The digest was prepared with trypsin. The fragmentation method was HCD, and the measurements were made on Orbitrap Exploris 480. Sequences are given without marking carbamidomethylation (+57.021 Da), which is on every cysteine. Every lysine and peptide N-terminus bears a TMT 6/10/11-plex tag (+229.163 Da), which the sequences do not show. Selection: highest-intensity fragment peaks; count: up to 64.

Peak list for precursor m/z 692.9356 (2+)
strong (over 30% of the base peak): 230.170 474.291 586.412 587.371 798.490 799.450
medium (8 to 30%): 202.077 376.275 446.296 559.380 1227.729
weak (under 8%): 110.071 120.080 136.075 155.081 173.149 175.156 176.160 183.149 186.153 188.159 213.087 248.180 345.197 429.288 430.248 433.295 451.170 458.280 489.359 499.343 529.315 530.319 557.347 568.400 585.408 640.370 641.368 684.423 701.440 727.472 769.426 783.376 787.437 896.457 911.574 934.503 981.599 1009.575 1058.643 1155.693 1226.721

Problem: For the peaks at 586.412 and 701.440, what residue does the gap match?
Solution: Observed 115.028, residue mass 115.027, matched to aspartate (D).

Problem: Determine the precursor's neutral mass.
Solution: It comes to 1383.857 Da, via (m/z − 1.00728) × 2.

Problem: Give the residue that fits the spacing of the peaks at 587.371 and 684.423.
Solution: A gap of 97.052 fits proline (P), residue mass 97.053.

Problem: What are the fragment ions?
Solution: 376.275 = y1 +K | 489.359 = y2 +I | 586.412 = y3 +P | 701.440 = y4 +D | 798.490 = y5 +P | 911.574 = y6 +I | 1058.643 = y7 +F | 474.291 = b2 +PF | 587.371 = b3 +I | 684.423 = b4 +P | 799.450 = b5 +D | 568.400 = y3-H2O | 446.296 = a2 | 559.380 = a3 | 213.087 = int PD | 120.080 = Imm-F | 230.170 = tag ion

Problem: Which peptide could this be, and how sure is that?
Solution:
1. PFIPDPIK - almost certain, 99%

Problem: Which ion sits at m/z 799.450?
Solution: Ion: b5. m/z: 799.450. Corresponds to the first 5 residues (PFIPD), charge 1+.

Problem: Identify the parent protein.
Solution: Amino acid permease (EU348_09560, A0A411DM54, Chryseobacterium indologenes), residues 225 to 232.

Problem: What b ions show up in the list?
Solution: b2, b3, b4 and b5.